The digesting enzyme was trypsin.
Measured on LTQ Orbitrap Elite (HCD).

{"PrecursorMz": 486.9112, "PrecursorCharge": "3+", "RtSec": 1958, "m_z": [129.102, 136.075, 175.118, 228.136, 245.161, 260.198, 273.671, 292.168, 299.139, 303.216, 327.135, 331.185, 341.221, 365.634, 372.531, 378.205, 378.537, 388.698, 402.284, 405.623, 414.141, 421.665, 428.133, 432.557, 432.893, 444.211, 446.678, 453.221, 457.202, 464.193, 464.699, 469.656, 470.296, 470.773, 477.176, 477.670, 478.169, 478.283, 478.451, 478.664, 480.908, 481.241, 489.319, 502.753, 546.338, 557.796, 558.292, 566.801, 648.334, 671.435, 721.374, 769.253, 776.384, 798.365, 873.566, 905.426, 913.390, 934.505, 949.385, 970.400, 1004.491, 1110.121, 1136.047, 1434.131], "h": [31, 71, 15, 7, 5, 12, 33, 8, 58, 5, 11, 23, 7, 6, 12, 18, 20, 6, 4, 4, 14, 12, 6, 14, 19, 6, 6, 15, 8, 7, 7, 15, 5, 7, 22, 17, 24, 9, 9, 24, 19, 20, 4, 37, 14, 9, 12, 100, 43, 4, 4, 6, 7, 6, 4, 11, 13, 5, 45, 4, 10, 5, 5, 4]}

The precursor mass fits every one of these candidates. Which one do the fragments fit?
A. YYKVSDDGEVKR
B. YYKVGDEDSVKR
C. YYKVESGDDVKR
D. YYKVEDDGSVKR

YYKVEDDGSVKR, option D. Matches among the b and y ions: 11 for A, 13 for B, 12 for C and 21 for D.

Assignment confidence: firm, 99%
Ions assigned: 136.075 = imm. Y, 175.118 = y(1), 245.161 = y(4)++, 273.671 = y(5)++, 299.139 = a(2), 303.216 = y(2), 327.135 = b(2), 331.185 = y(6)++, 378.205 = y(10)+++, 378.537 = y(10)+++ M+1, 388.698 = y(7)++, 402.284 = y(3), 432.557 = y(11)+++, 432.893 = y(11)+++ M+1, 444.211 = y(8)-H2O++, 453.221 = y(8)++, 457.202 = b(7)++, 480.908 = p-H2O+++, 481.241 = p-NH3+++, 489.319 = y(4), 502.753 = y(9)++, 546.338 = y(5), 557.796 = y(10)-H2O++, 558.292 = y(10)-NH3++, 566.801 = y(10)++, 648.334 = y(11)++, 776.384 = y(7), 798.365 = b(6), 905.426 = y(8), 913.390 = b(7), 970.400 = b(8), 1004.491 = y(9)